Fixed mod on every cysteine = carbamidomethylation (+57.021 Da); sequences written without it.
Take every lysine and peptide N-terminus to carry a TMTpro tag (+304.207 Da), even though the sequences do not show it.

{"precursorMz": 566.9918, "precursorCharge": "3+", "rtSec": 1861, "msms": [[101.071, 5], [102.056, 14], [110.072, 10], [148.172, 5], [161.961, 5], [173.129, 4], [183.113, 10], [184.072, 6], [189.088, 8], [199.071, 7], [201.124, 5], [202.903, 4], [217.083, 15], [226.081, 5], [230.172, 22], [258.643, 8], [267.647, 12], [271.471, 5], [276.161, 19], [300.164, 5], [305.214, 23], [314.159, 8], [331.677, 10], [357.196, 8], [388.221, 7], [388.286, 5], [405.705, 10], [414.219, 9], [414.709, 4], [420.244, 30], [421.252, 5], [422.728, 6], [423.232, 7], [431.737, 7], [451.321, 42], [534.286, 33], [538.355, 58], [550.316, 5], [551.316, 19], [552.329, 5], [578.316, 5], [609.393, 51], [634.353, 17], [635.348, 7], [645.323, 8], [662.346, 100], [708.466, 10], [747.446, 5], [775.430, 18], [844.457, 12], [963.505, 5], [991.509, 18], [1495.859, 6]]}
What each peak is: b3 (662.35) | y2 (538.36) | y3 (609.39) | y1 (451.32) | b2 (534.29) | b1 (420.24) | whole tag (305.21) | b6 (991.51) | b4 (775.43) | a3 (634.35) | internal SE (217.08) | imm E (102.06) | b5-H2O (844.46) | y4 (708.47) | internal LS-H2O (183.11) | internal SE-CO (189.09) | b3-NH3 (645.32) | internal SE-H2O (199.07) | a6 (963.51) | imm Q (101.07) | internal LS (201.12) | internal LS-CO (173.13)
Leading candidate: DNQLSEVASK
ID confidence: 0.99
Next best: -
Mods: only the fixed ones; Formula: C60[13C]14H125N15[15N]4O25; Monoisotopic mass: 1697.9445 Da; Mass error: +5.3 ppm; Intensity explained: 67%; Bonds covered: 8 of 9; Source protein: EG331392 protein (Gm5124, B2RQA0); Location: 24-33; Precursor neutral mass: 1697.954 Da; Order not shown by the fragments: S5-E6

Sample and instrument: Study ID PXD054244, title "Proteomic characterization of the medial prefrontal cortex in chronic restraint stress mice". The sample was obtained from Mus musculus. Conditions of this sample: material: medial prefrontal cortex. Proteins were subjected to digestion with trypsin. Mass spectrometer: Orbitrap Fusion Lumos.